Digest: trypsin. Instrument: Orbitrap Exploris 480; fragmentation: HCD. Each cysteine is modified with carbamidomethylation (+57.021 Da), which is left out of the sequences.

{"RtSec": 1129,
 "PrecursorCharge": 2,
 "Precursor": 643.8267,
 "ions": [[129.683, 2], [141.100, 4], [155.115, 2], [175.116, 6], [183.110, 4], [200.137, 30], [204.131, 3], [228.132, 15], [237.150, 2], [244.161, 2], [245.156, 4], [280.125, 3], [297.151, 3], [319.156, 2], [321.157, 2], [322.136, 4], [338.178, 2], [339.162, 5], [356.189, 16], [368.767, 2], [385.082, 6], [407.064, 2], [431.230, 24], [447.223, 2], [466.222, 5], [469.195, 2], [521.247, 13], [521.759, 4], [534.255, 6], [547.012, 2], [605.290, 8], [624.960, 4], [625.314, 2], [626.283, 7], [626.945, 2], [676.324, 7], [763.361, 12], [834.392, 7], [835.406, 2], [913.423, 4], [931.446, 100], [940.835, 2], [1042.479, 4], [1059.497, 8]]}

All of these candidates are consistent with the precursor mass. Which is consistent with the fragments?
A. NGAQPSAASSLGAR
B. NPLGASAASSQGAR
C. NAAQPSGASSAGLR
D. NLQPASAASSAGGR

(D)
b and y ions matched: 2 for A, 5 for B, 2 for C and 11 for D.

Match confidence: 99%
Fragment matches: {"y1 +R": 175.116, "y5": 447.223, "y6 +S": 534.255, "y7 +A": 605.290, "y8 +A": 676.324, "y9 +S": 763.361, "y10 +A": 834.392, "y11 +P": 931.446, "y11^2": 466.222, "y12 +Q": 1059.497, "b2 +NL": 228.132, "b3 +Q": 356.189, "y11-H2O": 913.423, "y12-NH3": 1042.479, "y12-H2O^2": 521.247, "b3-H2O": 338.178, "b3-NH3": 339.162, "a2": 200.137, "int. QPA": 297.151}